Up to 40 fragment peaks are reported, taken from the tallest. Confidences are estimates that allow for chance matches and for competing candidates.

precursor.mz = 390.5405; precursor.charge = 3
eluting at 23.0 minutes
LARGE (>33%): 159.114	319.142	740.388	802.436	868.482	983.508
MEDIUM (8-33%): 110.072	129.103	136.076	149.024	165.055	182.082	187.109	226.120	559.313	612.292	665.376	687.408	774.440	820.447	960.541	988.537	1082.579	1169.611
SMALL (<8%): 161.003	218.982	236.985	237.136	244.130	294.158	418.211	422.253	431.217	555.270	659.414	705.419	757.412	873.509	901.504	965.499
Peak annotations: 182.082 y1, 319.142 y2, 418.211 y3, 555.270 y4, 612.292 y5, 740.388 y6, 868.482 y7, 983.508 y8, 1082.579 y9, 187.109 b2, 988.537 b9, 965.499 y8-H2O, 159.114 a2, 960.541 a9, 1169.611 p, 237.136 int. HV, 244.130 int. DK, 294.158 int. GHV, 422.253 int. KGHV, 431.217 int. GHVH, 110.072 imm H, 136.076 imm Y
Leading candidate: SVDKKGHVHY (99%)
Formula: C52H80N16O15; Calculated mass: 1168.5989 Da; Intensity explained: 66%; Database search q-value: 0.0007

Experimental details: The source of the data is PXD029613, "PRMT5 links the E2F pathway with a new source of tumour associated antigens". This one is from Homo sapiens. Experimental condition: strain: HCT116; material: colon cancer cells. Keep in mind that nobody digested this sample with a protease before measuring it. Spectrometer: Orbitrap Fusion Lumos.